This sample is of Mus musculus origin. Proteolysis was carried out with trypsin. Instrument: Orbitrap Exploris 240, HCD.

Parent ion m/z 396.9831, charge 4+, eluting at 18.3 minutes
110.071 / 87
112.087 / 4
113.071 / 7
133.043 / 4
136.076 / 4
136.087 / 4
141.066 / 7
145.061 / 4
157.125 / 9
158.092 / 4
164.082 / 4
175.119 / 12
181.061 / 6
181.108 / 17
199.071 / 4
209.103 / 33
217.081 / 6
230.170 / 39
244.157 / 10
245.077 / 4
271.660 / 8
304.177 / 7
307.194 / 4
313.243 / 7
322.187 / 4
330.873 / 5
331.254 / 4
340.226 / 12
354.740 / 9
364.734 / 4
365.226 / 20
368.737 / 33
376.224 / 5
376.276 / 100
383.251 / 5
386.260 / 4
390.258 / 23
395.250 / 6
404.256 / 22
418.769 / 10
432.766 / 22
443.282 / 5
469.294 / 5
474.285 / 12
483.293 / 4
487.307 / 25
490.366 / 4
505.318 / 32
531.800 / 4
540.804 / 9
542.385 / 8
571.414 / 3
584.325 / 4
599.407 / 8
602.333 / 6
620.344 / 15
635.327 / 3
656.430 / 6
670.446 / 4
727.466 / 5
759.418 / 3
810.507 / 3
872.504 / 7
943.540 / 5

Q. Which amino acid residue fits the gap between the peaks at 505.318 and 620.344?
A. Gap of 115.026 observed, consistent with residue mass 115.027 for aspartate (D).

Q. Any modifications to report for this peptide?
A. Yes. Mods: a TMT 6/10/11-plex tag on K4 and a TMT 6/10/11-plex tag on K11.

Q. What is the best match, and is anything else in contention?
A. HALK[TMT6plex]GAGTDEK[TMT6plex] (prob. 99%)

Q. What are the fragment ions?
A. y1 +K[TMT6plex] = 376.276, y2 +E = 505.318, y3 +D = 620.344, b2 +HA = 209.103, b3 +L = 322.187, b4^2 +K[TMT6plex] = 340.226, b5^2 +G = 368.737, b6^2 +A = 404.256, b7^2 +G = 432.766, b8^2 +T = 483.293, b9^2 +D = 540.804, y2-H2O = 487.307, y2-H2O^2 = 244.157, y3-H2O = 602.333, b3-H2O = 304.177, b6-H2O^2 = 395.250, b8-H2O^2 = 474.285, b9-H2O^2 = 531.800, a2 = 181.108, int. TD-H2O = 199.071, int. TD = 217.081, int. DE = 245.077, int. ALK[TMT6plex] = 542.385, int. ALK[TMT6plex]G = 599.407, imm(H) = 110.071, intact tag = 230.170